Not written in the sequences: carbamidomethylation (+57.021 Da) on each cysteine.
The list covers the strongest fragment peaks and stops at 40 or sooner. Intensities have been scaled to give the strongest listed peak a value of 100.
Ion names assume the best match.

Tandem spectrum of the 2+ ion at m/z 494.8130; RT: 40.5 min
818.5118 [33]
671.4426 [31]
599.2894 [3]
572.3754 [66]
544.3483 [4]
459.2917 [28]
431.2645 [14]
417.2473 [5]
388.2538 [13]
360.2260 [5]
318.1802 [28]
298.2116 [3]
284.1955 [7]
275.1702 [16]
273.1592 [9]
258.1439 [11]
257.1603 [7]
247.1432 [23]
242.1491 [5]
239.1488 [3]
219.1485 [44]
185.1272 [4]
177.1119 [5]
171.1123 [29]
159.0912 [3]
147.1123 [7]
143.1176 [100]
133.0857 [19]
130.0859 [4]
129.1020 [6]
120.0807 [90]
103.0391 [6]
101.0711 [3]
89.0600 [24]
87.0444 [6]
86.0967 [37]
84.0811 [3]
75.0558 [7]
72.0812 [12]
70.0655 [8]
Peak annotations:
147.1123 → y1 +K
275.1702 → y2 +Q
388.2538 → y3 +I
459.2917 → y4 +A
572.3754 → y5 +I
671.4426 → y6 +V
818.5118 → y7 +F
171.1123 → b2 +GI
318.1802 → b3 +F
417.2473 → b4 +V
129.1020 → y1-H2O
130.0859 → y1-NH3
257.1603 → y2-H2O
258.1439 → y2-NH3
143.1176 → a2
185.1272 → internal IA
219.1485 → internal FV-CO
242.1491 → internal IQ
247.1432 → internal FV
284.1955 → internal VIA
298.2116 → internal IAI
360.2260 → internal IFV
431.2645 → internal FVIA
72.0812 → immonium V
84.0811 → immonium K-NH3
86.0967 → immonium L/I
101.0711 → immonium Q
120.0807 → immonium F
ID: GIFVIAIQK (high, 99%)
Error: -0.3 ppm | Cleavages seen: 7 of 8 | Source protein: Signal peptidase complex subunit 2 (NEZAVI_LOCUS6497, A0A9P0H6V2) | Protein positions: 105-113 | Protein's organism: Nezara viridula | Measured neutral mass: 987.611 Da | Order taken from the database: G1-I2

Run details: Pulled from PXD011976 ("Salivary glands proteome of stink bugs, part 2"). The sample under study is from Nezara viridula. Experimental condition: material: salivary glands; sex and stage: mature female; extract: soluble protein extract, trypsin digest. Proteins were proteolysed with trypsin. Spectra from Q Exactive Plus.